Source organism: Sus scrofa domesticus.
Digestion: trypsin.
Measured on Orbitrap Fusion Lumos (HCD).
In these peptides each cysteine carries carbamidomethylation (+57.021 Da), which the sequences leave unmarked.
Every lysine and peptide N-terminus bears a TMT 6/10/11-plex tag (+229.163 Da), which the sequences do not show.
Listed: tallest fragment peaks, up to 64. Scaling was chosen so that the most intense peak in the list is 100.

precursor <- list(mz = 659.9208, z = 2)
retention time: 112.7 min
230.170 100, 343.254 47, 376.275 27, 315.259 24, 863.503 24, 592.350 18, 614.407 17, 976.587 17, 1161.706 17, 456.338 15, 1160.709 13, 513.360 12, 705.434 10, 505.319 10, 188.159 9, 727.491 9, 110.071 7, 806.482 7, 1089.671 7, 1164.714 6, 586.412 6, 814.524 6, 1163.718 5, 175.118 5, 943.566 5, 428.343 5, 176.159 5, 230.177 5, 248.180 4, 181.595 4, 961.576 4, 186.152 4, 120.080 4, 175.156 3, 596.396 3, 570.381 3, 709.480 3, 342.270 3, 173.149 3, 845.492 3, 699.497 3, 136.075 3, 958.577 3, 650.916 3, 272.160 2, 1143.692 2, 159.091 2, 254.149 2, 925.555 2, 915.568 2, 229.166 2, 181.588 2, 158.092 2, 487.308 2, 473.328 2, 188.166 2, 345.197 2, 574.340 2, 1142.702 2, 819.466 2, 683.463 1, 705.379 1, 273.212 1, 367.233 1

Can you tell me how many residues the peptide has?
Number of residues: 8.

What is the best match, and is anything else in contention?
LIGTLSEK
Confidence: 0.99
Not ruled out: none in contention

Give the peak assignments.
230.170 intact tag
254.149 int(IGT-H2O)
272.160 int(IGT)
315.259 a1
343.254 b1
376.275 y1
428.343 a2
456.338 b2
487.308 y2-H2O
505.319 y2
513.360 b3
574.340 y3-H2O
586.412 a4
592.350 y3
596.396 b4-H2O
614.407 b4
650.916 parent-H2O 2+
699.497 a5
705.434 y4
709.480 b5-H2O
727.491 b5
806.482 y5
814.524 b6
845.492 y6-H2O
863.503 y6
915.568 a7
925.555 b7-H2O
943.566 b7
958.577 y7-H2O
976.587 y7

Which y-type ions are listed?
y1, y2, y3, y4, y5, y6 and y7.

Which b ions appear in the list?
b1, b2, b3, b4, b5, b6 and b7.

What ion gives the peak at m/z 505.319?
m/z: 505.319 | Ion: y2 | Description: the last 2 residues (EK), charge 1+

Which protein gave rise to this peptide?
Cytoskeleton-associated protein 5 (CKAP5, A0A4X1VSC5), residues 1404 to 1411; number of other genes with the same peptide: 1.